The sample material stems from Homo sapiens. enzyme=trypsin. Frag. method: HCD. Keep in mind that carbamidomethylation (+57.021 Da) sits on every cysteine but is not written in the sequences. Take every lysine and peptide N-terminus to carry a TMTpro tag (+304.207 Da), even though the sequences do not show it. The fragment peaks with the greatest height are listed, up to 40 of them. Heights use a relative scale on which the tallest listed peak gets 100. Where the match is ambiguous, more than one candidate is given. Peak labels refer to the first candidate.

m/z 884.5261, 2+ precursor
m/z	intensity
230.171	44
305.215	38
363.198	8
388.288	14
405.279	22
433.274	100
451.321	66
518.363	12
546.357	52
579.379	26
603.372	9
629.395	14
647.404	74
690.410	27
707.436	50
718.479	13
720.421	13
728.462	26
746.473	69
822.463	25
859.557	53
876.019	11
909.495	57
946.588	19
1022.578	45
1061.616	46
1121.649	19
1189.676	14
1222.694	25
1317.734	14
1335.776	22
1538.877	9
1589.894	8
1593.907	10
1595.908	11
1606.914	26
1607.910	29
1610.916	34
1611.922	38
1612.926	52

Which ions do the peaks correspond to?
451.32 is y1+ +K, 579.38 is y2+ +Q, 707.44 is y3+ +Q, 822.46 is y4+ +D, 909.50 is y5+ +S, 1022.58 is y6+ +L, 1121.65 is y7+ +V, 1222.69 is y8+ +T, 1335.78 is y9+ +L, 433.27 is b1+ +Q, 546.36 is b2+ +L, 647.40 is b3+ +T, 746.47 is b4+ +V, 859.56 is b5+ +L, 946.59 is b6+ +S, 1061.62 is b7+ +D, 1189.68 is b8+ +Q, 1317.73 is b9+ +Q, 690.41 is y3-NH3+, 629.40 is b3-H2O+, 728.46 is b4-H2O+, 405.28 is a1+, 518.36 is a2+, 718.48 is a4+, 876.02 is prec-NH3++, 305.22 is intact tag

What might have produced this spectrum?
QLTVLSDQQK, 99%